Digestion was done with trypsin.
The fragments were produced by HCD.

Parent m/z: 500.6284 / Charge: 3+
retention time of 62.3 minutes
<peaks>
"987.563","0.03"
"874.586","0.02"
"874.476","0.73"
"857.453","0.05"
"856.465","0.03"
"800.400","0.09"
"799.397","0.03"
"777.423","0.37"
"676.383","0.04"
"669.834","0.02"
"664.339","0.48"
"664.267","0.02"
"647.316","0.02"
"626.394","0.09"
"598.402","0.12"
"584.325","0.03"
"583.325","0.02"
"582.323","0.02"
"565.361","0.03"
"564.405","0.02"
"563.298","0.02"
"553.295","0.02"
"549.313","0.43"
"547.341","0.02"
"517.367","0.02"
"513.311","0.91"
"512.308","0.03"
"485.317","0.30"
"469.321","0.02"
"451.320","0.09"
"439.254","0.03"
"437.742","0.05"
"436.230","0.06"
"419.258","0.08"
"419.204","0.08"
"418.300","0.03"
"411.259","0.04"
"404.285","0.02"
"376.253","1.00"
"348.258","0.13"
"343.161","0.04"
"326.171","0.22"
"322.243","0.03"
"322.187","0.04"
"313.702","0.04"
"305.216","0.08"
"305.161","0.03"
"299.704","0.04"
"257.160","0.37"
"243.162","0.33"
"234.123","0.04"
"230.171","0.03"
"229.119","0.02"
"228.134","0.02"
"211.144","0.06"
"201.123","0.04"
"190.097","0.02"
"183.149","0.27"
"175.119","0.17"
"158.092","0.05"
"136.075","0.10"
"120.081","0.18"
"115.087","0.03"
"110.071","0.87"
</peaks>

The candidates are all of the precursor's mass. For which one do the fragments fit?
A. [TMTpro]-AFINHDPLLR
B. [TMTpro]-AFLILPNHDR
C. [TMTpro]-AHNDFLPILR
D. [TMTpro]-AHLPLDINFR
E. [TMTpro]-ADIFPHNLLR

Option D.

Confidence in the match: near certain
Identified fragments: 376.253 b1 | 513.311 b2 | 110.071 imm(H) | 874.476 y7 | 664.339 y5 | 549.313 y4 | 257.160 b2++ | 777.423 y6 | 485.317 a2 | 183.149 int LP-CO | 326.171 int PLD | 120.081 imm(F) | 175.119 y1 | 348.258 a1 | 598.402 a3 | 626.394 b3 | 305.216 whole tag | 419.204 y3-NH3 | 436.230 y3 | 211.144 int LP | 857.453 y7-NH3 | 158.092 y1-NH3 | 437.742 y7++ | 201.123 int LD-CO | 313.702 b3++ | 343.161 int DIN | 322.187 y2 | 305.161 y2-NH3 | 439.254 int LPLD | 856.465 y7-H2O | 987.563 y8 | 647.316 y5-NH3 | 229.119 int LD | 553.295 int PLDIN | 228.134 int IN